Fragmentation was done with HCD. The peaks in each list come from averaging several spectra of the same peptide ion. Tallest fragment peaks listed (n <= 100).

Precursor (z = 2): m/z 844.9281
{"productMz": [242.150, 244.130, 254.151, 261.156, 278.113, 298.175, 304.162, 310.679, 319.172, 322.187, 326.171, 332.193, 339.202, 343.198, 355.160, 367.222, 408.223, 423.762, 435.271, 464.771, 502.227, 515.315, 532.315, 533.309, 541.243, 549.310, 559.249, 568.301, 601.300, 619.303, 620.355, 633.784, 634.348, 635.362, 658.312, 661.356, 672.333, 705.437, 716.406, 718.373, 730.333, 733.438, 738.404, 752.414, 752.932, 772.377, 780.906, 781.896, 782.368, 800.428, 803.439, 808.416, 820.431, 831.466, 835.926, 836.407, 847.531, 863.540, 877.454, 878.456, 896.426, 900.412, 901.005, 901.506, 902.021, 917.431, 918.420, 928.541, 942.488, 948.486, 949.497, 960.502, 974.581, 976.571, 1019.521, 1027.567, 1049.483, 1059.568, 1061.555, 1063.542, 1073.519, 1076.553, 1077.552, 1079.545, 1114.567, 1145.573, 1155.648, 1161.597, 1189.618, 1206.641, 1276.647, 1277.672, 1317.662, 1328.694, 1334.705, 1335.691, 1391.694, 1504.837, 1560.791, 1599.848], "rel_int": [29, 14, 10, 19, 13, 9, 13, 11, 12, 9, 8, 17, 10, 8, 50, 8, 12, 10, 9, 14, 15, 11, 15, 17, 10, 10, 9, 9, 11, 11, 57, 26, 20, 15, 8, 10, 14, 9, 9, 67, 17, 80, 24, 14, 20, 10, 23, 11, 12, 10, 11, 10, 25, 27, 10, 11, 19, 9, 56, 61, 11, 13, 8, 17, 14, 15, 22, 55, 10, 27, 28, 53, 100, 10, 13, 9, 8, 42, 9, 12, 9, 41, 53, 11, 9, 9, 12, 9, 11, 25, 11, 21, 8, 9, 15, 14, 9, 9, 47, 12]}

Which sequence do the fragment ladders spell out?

At charge 2+, a precursor m/z of 844.9281 gives a neutral mass of 1687.842 Da.

Here is the y series, read from the C-terminus and starting from water plus a proton (19.018):
y2 261.156: +242.138 = a mass that would fit E + L/I, or K + N
y3 332.193: +71.037 = A
y5 532.315: +200.122 = a mass that would fit L/I + S, or T + V
y6 661.356: +129.041 = E
y7 718.373: +57.017 = G
y8 831.466: +113.093 = L/I
y9 960.502: +129.036 = E
y10 1059.568: +99.066 = V
y11 1206.641: +147.073 = F
y12 1334.705: +128.064 = Q
y14 1560.791: +226.086 = a mass that would fit E + P
Difference between MH+ and the last y ion: 128.06 = Q

What the steps support is Q<gap 226.086>QFVELGE<gap 200.122>A<gap 242.138>; they leave the rest open. L is written for L/I.

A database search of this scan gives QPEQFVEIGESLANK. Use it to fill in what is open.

226.086: PE, 226.095 by calculation
200.122: SL, 200.116 by calculation
242.138: NK, 242.138 by calculation
Peptide mass: 1687.842 Da (calculated).

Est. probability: 99%
Interpreted peaks: 718.373 (y7); 960.502 (y9); 355.160 (b3); 1560.791 (y14); 1059.568 (y10); 831.466 (y8); 1206.641 (y11); 780.906 (y14^2); 261.156 (y2); 332.193 (y3); 730.333 (int PEQFVE); 1334.705 (y12); 532.315 (y5); 502.227 (int PEQF); 1335.691 (y12 isotope); 244.130 (y2-NH3); 836.407 (precursor-NH3^2); 601.300 (int PEQFV); 1189.618 (y11-NH3); 661.356 (y6); 772.377 (y14-NH3^2); 835.926 (precursor-H2O^2); 942.488 (y9-H2O); 1317.662 (y12-NH3)